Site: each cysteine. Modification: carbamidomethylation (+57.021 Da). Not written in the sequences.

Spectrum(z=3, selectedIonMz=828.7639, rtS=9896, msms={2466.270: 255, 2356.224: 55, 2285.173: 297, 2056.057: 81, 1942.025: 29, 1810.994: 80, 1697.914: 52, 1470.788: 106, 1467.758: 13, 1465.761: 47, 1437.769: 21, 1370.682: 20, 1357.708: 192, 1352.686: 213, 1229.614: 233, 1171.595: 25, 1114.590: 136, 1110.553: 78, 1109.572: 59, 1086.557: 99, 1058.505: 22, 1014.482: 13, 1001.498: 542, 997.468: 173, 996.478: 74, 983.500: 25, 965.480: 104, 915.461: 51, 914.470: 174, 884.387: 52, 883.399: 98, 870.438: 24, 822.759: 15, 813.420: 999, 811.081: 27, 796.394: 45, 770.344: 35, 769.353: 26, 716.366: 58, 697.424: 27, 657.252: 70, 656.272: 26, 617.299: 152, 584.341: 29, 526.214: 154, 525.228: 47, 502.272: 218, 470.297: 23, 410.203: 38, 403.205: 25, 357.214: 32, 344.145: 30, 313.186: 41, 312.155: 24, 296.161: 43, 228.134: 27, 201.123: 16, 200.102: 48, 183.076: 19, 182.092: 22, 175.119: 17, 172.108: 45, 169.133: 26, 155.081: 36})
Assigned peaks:
813.420,y7
1001.498,y9
2285.173,y20
1229.614,y11
502.272,y4
1352.686,b12-18
1357.708,y12
914.470,y8
997.468,b9-17
526.214,b5-17
617.299,y5
1114.590,y10
1470.788,y13
1086.557,y19(2+)
883.399,b8-18
1810.994,y16
1110.553,b10-17
996.478,b9-18
657.252,b6-17
1109.572,b10-18
716.366,y6
2356.224,y21
884.387,b8-17
1697.914,y15
200.102,b2
525.228,b5-18
1465.761,b13-18
796.394,y7-17
172.108,a2
296.161,b3-17
313.186,b3
410.203,b4-18
770.344,b7-17
357.214,int. LKD
344.145,int. LDD
1942.025,y17
228.134,int. LN
769.353,b7-18
656.272,b6-18
403.205,y3
983.500,y9-18
312.155,int. PVD
470.297,int. ILKD
182.092,b2-18
1370.682,b12
183.076,b2-17
175.119,y1
201.123,int. IS
822.759,prec-18(3+)
1014.482,b9
Assignment: QALDDMLNILKDISTPVDVNNR
Posterior probability: 99%
PTMs: none | Calculated monoisotopic mass: 2483.2690 Da | Intensity explained: 87% | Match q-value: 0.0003

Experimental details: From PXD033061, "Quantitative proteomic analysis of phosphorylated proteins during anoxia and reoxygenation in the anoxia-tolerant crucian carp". Organism(s): Carassius carassius. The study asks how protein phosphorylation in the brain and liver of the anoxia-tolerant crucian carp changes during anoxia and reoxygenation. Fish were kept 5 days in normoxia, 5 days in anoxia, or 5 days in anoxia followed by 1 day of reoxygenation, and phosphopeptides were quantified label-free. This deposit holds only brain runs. Conditions of this sample: material: brain; extract: phosphopeptides (TiO2 enrichment). Proteolytic enzyme: trypsin. The experiment used Q Exactive as its mass spectrometer.